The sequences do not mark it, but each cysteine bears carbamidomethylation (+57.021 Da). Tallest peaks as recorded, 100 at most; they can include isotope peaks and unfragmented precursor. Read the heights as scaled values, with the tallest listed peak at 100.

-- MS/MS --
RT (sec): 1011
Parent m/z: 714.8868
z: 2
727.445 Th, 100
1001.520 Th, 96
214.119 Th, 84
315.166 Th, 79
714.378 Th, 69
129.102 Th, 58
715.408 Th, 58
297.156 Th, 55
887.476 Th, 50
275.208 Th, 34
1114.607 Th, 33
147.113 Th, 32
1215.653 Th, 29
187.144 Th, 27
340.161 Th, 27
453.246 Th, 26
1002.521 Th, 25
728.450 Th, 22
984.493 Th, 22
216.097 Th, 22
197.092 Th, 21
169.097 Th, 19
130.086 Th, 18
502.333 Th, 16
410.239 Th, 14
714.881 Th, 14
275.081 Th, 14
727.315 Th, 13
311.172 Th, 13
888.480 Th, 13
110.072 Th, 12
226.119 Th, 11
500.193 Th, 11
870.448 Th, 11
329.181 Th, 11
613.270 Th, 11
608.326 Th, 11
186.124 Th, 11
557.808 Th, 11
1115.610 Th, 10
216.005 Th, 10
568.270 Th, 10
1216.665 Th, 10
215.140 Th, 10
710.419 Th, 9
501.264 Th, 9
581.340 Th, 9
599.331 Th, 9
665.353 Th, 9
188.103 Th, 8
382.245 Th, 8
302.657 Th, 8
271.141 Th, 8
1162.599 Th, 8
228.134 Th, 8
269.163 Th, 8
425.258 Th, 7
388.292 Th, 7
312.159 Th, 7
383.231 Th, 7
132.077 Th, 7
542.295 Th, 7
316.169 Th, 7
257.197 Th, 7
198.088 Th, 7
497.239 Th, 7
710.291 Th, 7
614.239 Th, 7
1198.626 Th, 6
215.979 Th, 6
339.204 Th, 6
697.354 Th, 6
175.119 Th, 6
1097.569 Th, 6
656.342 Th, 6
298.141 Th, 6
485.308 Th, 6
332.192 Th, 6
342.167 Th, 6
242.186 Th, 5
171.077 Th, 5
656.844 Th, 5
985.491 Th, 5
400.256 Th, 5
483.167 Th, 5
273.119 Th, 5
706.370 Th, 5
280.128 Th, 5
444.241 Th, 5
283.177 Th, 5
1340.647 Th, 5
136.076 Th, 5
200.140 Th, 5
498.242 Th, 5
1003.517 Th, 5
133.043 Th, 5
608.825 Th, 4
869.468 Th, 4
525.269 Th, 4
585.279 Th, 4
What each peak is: 129.102 (y1-H2O+), 130.086 (y1-NH3+), 133.043 (imm(C(cam))), 147.113 (y1+), 186.124 (a2+), 187.144 (int TL-CO), 188.103 (int NT-CO), 197.092 (b2-NH3+), 198.088 (int NT-H2O), 200.140 (int LN-CO), 214.119 (b2+), 215.140 (int TL), 216.097 (int NT), 226.119 (int PQ), 228.134 (int LN), 242.186 (int IK), 257.197 (y2-H2O+), 275.081 (int NC), 275.208 (y2+), 297.156 (b3-H2O+), 298.141 (b3-NH3+), 311.172 (int NTL-H2O), 315.166 (b3+), 316.169 (b3+ 13C), 329.181 (int NTL), 340.161 (int PQN), 388.292 (y3+), 410.239 (b4-H2O+), 444.241 (y7++), 453.246 (int PQNI), 485.308 (y4-NH3+), 500.193 (int NCPQ), 501.264 (y8++), 502.333 (y4+), 525.269 (b5-NH3+), 542.295 (b5+), 557.808 (y9++), 581.340 (int PQNIK), 608.326 (y10++), 608.825 (y10++ 13C), 656.342 (y11-H2O++), 656.844 (y11-H2O++ 13C), 665.353 (y11++), 706.370 (p-NH3++), 710.419 (y6-NH3+), 714.881 (p++), 727.445 (y6+), 728.450 (y6+ 13C), 870.448 (y7-NH3+), 887.476 (y7+), 888.480 (y7+ 13C), 984.493 (y8-NH3+), 985.491 (y8-NH3+ 13C), 1001.520 (y8+), 1002.521 (y8+ 13C), 1003.517 (y8+ 13C2), 1097.569 (y9-NH3+), 1114.607 (y9+), 1115.610 (y9+ 13C), 1198.626 (y10-NH3+), 1215.653 (y10+), 1216.665 (y10+ 13C)
Candidates, best first: {"VNTLNCPQNIKK": 0.99}
Modified residues: only the fixed ones
Elemental formula: C60H105N19O19S
Matched intensity: 76%
Bonds covered: 10 of 11
Taxon: Echinococcus multilocularis
Order not fixed by the main ion series: P7-Q8

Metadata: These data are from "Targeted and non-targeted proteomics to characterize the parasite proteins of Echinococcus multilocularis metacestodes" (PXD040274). The specimen is from Echinococcus multilocularis. Experimental condition: material: metacestode vesicle tissue; method: nanoLC C18, Q Exactive, data-dependent label-free. Protease: trypsin. MS/MS fragmentation: HCD.